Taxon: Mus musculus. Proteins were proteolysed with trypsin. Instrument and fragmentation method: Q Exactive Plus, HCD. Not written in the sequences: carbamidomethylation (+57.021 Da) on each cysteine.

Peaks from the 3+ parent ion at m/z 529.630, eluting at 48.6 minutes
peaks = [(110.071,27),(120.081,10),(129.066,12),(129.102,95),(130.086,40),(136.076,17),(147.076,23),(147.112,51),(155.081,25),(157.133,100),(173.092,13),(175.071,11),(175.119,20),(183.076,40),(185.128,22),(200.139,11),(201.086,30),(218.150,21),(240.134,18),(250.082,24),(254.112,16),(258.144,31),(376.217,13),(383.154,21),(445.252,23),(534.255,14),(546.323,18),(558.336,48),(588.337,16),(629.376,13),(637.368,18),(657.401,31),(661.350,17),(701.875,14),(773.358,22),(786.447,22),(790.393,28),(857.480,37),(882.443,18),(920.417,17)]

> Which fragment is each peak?
y1-H2O: 129.102
y1-NH3: 130.086
y1: 147.112
a2: 157.133
b2: 185.128
y2-H2O: 200.139
y2: 218.150
internal GIS-H2O: 240.134
internal GIS: 258.144
y4: 376.217
y6: 546.323
y7: 661.350
y13²⁺: 701.875
y8-NH3: 773.358
y8: 790.393

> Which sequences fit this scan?
* AIEKNLKEDGISAAK - 0.99

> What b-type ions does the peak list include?
b2.

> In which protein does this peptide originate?
Guanine nucleotide-binding protein G(o) subunit alpha (Gnao1, P18872), residues 18 to 32.

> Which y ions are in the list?
y1, y2, y4, y6, y7, y8 and y13.

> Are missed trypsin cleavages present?
After K4 and K7; 2 in total.